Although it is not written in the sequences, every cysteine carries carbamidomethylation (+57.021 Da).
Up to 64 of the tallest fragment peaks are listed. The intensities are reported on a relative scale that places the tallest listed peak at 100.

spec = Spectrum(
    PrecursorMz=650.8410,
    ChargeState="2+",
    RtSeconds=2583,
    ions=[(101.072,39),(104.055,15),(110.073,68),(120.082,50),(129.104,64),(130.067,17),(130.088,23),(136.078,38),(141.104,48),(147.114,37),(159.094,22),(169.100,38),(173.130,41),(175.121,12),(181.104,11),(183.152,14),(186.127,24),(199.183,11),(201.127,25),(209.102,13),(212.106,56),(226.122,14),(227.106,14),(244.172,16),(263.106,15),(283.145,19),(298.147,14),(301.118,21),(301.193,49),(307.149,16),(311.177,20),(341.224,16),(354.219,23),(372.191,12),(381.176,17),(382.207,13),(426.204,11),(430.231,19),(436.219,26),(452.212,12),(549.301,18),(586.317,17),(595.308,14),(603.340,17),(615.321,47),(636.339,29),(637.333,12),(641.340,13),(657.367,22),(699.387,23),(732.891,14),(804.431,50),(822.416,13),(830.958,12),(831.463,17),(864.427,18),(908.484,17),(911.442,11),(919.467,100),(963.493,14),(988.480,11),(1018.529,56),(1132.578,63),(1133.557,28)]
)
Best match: APNVDFNLEGPK
How sure: 99%
Elemental formula: C58H89N15O19 | Monoisotopic mass: 1299.6459 Da | Precursor mass error: +16.5 ppm | Cleavages seen: 10 of 11 | Protein match: Neuroblast differentiation-associated protein AHNAK (AHNAK, Q09666) | Taxon: Homo sapiens | Observed mass: 1299.667 Da | Stretches of unproven order: N7-L8
Assigned peaks: imm(F) (120.082) | y1-H2O (129.104) | y1-NH3 (130.088) | a2 (141.104) | y1 (147.114) | b2 (169.100) | y2 (244.172) | b3 (283.145) | y3 (301.193) | int. PNV (311.177) | a4 (354.219) | b4 (382.207) | int. PNVD (426.204) | y4 (430.231) | y11++ (615.321) | y6 (657.367) | y7 (804.431) | y8 (919.467) | y9 (1018.529) | y10 (1132.578)

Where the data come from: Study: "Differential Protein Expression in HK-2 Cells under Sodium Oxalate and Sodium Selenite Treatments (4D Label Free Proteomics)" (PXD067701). This sample is of Homo sapiens origin. Recorded for this sample: strain: HK-2; material: cells; treatment: sodium oxalate. Peptides were produced with trypsin as the protease. The measurements used Q Exactive as the mass spectrometer and HCD for fragmentation.